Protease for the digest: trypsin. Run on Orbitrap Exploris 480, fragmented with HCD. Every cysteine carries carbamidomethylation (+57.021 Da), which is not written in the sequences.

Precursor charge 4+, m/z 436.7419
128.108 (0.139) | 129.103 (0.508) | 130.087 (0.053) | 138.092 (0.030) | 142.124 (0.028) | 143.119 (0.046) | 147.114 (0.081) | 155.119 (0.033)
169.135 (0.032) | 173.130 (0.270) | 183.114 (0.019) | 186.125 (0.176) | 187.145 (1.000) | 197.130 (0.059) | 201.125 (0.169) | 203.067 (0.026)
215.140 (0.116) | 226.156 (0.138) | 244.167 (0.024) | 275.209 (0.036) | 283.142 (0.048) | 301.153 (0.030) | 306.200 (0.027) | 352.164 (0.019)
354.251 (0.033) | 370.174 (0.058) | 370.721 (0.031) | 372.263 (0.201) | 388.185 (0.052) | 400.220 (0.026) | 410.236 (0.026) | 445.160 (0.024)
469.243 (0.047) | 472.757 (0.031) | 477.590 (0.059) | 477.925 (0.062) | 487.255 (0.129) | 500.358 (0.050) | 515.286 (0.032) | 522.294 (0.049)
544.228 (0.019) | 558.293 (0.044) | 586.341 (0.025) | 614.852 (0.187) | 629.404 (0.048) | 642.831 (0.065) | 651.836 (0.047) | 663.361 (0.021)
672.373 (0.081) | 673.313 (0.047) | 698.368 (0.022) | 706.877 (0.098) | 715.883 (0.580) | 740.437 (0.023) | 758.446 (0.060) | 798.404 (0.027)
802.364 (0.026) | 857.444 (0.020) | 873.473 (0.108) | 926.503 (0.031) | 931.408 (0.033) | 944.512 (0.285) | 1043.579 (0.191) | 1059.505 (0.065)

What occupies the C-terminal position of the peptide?
Residue: lysine (K).

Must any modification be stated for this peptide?
The answer is no.

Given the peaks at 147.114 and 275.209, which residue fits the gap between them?
The gap is 128.095, which matches lysine (K), residue mass 128.095.

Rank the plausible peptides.
1. VTISDGKVADEEKPKK: firm

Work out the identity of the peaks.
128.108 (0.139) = ? | 129.103 (0.508) = y1-H2O | 130.087 (0.053) = y1-NH3 | 138.092 (0.030) = ? | 142.124 (0.028) = ? | 143.119 (0.046) = ? | 147.114 (0.081) = y1 | 155.119 (0.033) = ?
169.135 (0.032) = ? | 173.130 (0.270) = a2 | 183.114 (0.019) = b2-H2O | 186.125 (0.176) = internal GK | 187.145 (1.000) = internal TI-CO | 197.130 (0.059) = internal TI-H2O | 201.125 (0.169) = b2 | 203.067 (0.026) = internal SD
215.140 (0.116) = internal TI | 226.156 (0.138) = internal KP | 244.167 (0.024) = ? | 275.209 (0.036) = y2 | 283.142 (0.048) = ? | 301.153 (0.030) = internal DGK | 306.200 (0.027) = y5-H2O^2+ | 352.164 (0.019) = ?
354.251 (0.033) = y3-H2O | 370.174 (0.058) = ? | 370.721 (0.031) = y6-H2O^2+ | 372.263 (0.201) = y3 | 388.185 (0.052) = internal SDGK | 400.220 (0.026) = internal DGKV | 410.236 (0.026) = y11^3+ | 445.160 (0.024) = internal ADEE
469.243 (0.047) = ? | 472.757 (0.031) = y8^2+ | 477.590 (0.059) = y13^3+ | 477.925 (0.062) = y13^3+ M+1 | 487.255 (0.129) = ? | 500.358 (0.050) = y4 | 515.286 (0.032) = y14^3+ | 522.294 (0.049) = y9^2+
544.228 (0.019) = ? | 558.293 (0.044) = ? | 586.341 (0.025) = y10^2+ | 614.852 (0.187) = y11^2+ | 629.404 (0.048) = y5 | 642.831 (0.065) = ? | 651.836 (0.047) = ? | 663.361 (0.021) = y12-H2O^2+
672.373 (0.081) = y12^2+ | 673.313 (0.047) = ? | 698.368 (0.022) = ? | 706.877 (0.098) = y13-H2O^2+ | 715.883 (0.580) = y13^2+ | 740.437 (0.023) = y6-H2O | 758.446 (0.060) = y6 | 798.404 (0.027) = ?
802.364 (0.026) = ? | 857.444 (0.020) = ? | 873.473 (0.108) = y7 | 926.503 (0.031) = y8-H2O | 931.408 (0.033) = ? | 944.512 (0.285) = y8 | 1043.579 (0.191) = y9 | 1059.505 (0.065) = ?

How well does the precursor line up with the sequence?
The expected m/z is 436.7426, making the error -1.7 ppm.